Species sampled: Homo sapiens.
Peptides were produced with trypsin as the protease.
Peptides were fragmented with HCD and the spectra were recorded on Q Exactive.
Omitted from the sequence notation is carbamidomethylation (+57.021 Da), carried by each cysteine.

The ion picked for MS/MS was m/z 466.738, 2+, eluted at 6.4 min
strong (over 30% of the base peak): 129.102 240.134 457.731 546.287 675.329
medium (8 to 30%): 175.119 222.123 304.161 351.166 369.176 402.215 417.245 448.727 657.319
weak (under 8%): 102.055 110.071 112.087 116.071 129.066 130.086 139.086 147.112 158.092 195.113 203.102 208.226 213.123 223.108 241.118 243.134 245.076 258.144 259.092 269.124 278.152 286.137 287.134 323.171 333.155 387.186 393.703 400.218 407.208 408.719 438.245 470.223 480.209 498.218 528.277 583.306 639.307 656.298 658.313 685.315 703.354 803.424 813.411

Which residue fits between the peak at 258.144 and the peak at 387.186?
Gap of 129.042 observed, consistent with residue mass 129.043 for glutamate (E).

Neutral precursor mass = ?
Result 931.461 Da; calc: (m/z − 1.00728) × 2.

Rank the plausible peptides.
EKEELER, 90%; EKEEIER, 10%
The I/L forms fit the peaks equally well.

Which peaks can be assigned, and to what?
y5 = 675.329; y4 = 546.287; precursor-H2O^2+ = 457.731; b2-H2O = 240.134; y3 = 417.245; y1 = 175.119; y5-H2O = 657.319; y2 = 304.161; y6^2+ = 402.215; b3-H2O = 369.176; y4-H2O = 528.277; y6-NH3^2+ = 393.703; a1 = 102.055; b4-H2O = 498.218; y2-NH3 = 287.134; int(EE) = 259.092; b3 = 387.186; y1-NH3 = 158.092; y6 = 803.424; b2 = 258.144; y3-NH3 = 400.218; int(EL) = 243.134; R-NH3 immonium = 112.087; b2-NH3 = 241.118

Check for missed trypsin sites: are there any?
Number missed: 1, directly after K2.

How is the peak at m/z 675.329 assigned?
The ion observed at m/z 675.329 is y5. It represents the last 5 residues (EELER), charge 1+.